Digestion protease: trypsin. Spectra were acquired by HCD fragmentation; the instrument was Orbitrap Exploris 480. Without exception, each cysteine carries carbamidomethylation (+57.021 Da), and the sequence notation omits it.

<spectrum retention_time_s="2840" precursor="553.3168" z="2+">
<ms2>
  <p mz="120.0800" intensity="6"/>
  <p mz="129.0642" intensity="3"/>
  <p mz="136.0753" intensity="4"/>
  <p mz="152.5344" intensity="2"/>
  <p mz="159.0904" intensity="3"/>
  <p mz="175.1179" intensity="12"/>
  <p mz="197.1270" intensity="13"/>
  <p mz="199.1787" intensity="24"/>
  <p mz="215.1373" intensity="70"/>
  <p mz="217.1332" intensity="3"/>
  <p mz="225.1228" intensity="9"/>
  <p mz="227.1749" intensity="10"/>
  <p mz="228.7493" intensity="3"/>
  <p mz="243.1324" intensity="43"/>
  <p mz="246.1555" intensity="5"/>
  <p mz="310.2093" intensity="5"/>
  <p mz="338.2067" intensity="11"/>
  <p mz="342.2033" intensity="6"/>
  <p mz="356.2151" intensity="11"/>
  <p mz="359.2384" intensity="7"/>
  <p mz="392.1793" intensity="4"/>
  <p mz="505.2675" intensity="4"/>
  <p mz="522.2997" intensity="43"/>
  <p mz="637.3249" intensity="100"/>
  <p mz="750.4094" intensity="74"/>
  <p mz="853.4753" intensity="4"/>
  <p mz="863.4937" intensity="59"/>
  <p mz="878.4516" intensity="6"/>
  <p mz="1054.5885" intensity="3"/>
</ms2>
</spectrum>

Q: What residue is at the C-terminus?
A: That is arginine (R).

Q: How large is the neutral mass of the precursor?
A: Result 1104.619 Da; calc: (m/z − 1.00728) × 2.

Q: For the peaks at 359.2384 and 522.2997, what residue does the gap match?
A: That is a gap of 163.0613, so it matches tyrosine (Y) (residue mass 163.0633).

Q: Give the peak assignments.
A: 637.3249 [y5], 750.4094 [y6], 215.1373 [a2], 863.4937 [y7], 243.1324 [b2], 522.2997 [y4], 199.1787 [int LL-CO], 175.1179 [y1], 356.2151 [b3], 338.2067 [b3-H2O], 227.1749 [int LL], 225.1228 [b2-H2O], 359.2384 [y3], 342.2033 [int LID], 246.1555 [y2], 392.1793 [int IDY], 136.0753 [imm(Y)]

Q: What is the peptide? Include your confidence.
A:
1. ELLIDYLAR 99%

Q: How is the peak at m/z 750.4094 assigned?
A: mz=750.4094; ion=y6; description=the last 6 residues (IDYLAR), charge 1+